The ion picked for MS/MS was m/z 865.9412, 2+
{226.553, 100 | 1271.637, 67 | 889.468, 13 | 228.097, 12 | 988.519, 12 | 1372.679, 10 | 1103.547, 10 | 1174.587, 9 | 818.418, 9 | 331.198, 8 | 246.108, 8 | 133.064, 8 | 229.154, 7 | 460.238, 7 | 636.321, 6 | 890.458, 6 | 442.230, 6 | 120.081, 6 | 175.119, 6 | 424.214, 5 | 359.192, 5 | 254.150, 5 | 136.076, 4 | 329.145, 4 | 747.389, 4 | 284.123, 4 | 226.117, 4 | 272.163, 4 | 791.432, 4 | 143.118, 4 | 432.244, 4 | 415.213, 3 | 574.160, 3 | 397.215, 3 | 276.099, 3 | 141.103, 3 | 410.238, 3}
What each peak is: {"175.119": "y1", "747.389": "y6", "818.418": "y7", "988.519": "y9", "1103.547": "y10", "1174.587": "y11", "1271.637": "y12", "636.321": "y12++", "1372.679": "y13", "246.108": "b3", "359.192": "b4", "460.238": "b5", "228.097": "b3-H2O", "442.230": "b5-H2O", "331.198": "a4", "432.244": "a5", "284.123": "int PAD"}
Possible identities:
- STGLTPADVAAC[+57.0215]LEAVR: secure, 99%
Monoisotopic mass: 1729.8669 Da
Mass error: +0.6 ppm
Bonds covered: 9 of 16
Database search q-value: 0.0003
From protein: 8-amino-7-ketopelargonate synthase (CBS1_05690, A0ABX5QS44)
Location: 272-288
Taxon: Fervidobacterium changbaicum

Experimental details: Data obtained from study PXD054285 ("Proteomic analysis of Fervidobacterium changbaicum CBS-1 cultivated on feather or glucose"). Sample: Fervidobacterium changbaicum. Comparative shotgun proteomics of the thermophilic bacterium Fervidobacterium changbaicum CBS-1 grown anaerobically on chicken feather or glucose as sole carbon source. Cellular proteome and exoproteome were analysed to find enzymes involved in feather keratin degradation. Experimental condition: strain: CBS-1; genome: CP026721. The protease used was trypsin. Instrument used: Orbitrap Exploris 480.